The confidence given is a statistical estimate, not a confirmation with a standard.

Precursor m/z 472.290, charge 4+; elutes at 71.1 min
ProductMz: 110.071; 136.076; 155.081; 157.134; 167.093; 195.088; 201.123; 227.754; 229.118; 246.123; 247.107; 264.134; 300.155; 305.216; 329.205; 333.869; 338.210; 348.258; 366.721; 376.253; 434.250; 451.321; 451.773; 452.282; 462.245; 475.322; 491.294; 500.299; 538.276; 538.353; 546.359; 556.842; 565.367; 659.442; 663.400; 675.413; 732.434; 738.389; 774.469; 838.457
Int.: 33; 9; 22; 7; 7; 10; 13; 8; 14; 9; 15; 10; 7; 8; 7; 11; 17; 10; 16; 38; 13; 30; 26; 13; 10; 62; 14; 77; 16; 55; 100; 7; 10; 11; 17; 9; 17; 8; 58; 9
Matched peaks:
110.071 Imm-H
155.081 internal-PG
167.093 internal-GH-CO
195.088 internal-GH
201.123 internal-ID-CO
229.118 internal-ID
300.155 internal-AID
305.216 whole tag
329.205 y(3)-H2O(2+)
333.869 y(7)(3+)
338.210 y(3)(2+)
348.258 a(1)
366.721 y(4)(2+)
376.253 b(1)
451.321 y(1)
451.773 y(6)(2+)
462.245 internal-PGLGH
475.322 b(2)
491.294 y(7)-H2O(2+)
500.299 y(7)(2+)
538.353 y(2)
546.359 b(3)
556.842 y(8)(2+)
659.442 b(4)
675.413 y(3)
732.434 y(4)
774.469 b(5)
Best match: (tmtpro)-AVAIDLPGLGHSK(tmtpro)
ID confidence: almost certain
PTMs: a TMTpro tag on the N-terminus and a TMTpro tag on K13
Elemental formula: C73[13C]14H146N18[15N]4O23
Calculated mass: 1885.1282 Da
Explained intensity: 83%
Cleavages seen: 11 of 12
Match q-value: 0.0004
Protein match: Putative protein-lysine deacylase ABHD14B (ABHD14B, Q96IU4)
Neutral mass: 1885.131 Da

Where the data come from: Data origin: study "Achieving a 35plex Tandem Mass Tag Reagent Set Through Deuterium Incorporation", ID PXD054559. The biological material was derived from Homo sapiens. Experimental condition: material: cells. The proteins had been digested by trypsin. Precursors were fragmented using HCD.